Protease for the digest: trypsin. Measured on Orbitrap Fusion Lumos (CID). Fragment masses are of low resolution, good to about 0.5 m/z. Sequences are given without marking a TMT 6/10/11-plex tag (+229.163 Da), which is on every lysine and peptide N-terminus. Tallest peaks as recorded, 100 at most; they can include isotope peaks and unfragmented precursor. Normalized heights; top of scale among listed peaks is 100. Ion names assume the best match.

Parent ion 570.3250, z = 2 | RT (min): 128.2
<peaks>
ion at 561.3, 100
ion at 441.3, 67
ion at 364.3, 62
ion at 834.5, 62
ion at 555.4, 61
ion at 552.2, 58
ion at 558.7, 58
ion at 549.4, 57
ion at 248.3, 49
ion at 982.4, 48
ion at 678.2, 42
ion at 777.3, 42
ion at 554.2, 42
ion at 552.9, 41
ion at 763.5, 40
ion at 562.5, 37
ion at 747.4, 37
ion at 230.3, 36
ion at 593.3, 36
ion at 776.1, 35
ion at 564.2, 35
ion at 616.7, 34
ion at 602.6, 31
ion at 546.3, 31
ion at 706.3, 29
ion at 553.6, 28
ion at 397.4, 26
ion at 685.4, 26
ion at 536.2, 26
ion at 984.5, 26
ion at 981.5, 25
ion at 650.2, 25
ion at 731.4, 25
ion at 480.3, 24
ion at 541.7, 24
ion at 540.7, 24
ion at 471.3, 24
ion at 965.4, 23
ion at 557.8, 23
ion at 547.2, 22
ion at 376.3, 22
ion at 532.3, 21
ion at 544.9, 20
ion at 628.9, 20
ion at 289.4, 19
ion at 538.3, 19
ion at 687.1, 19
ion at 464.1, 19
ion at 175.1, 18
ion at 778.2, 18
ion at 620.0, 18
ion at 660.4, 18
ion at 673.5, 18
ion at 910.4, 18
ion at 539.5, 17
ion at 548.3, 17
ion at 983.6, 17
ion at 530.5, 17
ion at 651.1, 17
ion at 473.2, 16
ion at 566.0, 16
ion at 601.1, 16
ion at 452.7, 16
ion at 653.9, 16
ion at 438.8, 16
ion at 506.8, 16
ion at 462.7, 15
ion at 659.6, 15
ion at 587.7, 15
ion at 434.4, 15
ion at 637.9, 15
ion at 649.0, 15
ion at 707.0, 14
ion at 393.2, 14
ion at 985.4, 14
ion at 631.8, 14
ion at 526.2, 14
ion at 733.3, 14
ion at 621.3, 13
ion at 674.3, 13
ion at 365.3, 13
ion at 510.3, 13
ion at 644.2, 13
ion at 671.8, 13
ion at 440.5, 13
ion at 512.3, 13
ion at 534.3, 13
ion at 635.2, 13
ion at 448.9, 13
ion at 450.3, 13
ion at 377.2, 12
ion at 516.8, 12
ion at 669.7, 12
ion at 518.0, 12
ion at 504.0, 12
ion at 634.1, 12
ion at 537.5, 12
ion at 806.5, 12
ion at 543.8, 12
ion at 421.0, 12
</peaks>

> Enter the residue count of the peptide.
Residue count: 8.

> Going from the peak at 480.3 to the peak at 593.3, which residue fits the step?
Subtraction gives 113.0, which matches the residue mass of leucine or isoleucine (L/I) (113.1).

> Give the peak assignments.
175.1 (y1); 377.2 (y3); 660.4 (y6); 747.4 (y7); 393.2 (b1); 480.3 (b2); 593.3 (b3); 763.5 (b5); 834.5 (b6); 561.3 (precursor-H2O^2+)

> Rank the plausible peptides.
YSLLGAMR [near certain, 99%]

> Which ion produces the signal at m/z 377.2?
m/z 377.2 is labelled y3, which refers to the last 3 residues (AMR), charge 1+.

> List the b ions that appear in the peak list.
b1, b2, b3, b5 and b6.

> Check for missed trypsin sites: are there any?
Count: 0.

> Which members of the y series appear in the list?
y1, y3, y6 and y7.